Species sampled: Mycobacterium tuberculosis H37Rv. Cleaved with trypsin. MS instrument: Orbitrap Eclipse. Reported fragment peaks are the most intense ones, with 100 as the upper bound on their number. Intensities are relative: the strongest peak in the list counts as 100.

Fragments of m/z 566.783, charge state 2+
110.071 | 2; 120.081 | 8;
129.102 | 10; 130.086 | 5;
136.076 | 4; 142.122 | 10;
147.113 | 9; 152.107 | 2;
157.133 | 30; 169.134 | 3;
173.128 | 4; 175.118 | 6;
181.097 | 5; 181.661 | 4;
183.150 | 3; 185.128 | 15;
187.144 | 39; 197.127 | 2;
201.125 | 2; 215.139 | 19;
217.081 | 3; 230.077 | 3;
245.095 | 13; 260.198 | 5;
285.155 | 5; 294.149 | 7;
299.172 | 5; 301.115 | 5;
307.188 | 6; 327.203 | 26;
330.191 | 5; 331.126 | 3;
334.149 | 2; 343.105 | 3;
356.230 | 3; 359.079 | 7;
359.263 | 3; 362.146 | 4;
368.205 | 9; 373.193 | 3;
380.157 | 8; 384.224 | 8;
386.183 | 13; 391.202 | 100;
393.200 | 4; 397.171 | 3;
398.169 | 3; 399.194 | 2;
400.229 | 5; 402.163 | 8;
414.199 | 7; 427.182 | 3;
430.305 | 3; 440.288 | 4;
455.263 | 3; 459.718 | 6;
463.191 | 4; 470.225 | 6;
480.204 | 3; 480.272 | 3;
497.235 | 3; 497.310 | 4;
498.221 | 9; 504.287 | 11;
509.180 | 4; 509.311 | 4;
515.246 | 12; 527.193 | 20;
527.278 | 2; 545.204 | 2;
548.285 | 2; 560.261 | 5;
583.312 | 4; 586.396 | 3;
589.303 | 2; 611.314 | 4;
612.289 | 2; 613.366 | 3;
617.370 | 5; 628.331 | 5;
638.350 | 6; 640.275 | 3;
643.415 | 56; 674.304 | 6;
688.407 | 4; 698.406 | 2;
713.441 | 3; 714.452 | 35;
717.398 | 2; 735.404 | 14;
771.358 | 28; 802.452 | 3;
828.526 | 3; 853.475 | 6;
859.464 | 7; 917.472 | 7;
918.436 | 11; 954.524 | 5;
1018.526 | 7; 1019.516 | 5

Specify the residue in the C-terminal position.
Arginine (R).

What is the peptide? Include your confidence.
TLFPNC[Carbamidomethyl]PAGR
Estimated probability: 99%

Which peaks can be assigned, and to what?
imm(F) 120.08 | y1 175.12 | a2 187.14 | b2-H2O 197.13 | b2 215.14 | y7^2 386.18 | y4 400.23 | y8^2 459.72 | y5 560.26 | y6 674.30 | y7 771.36 | y8 918.44
Another precursor seems to contribute: ITDNALIPM[Oxidation]K [z=2] - y1 147.11 | y2 294.15 | y3 391.20 | y4 504.29 | b5 515.25 | y5 617.37 | b6 628.33 | y6 688.41 | y7 802.45 | y8 917.47 | y9 1018.53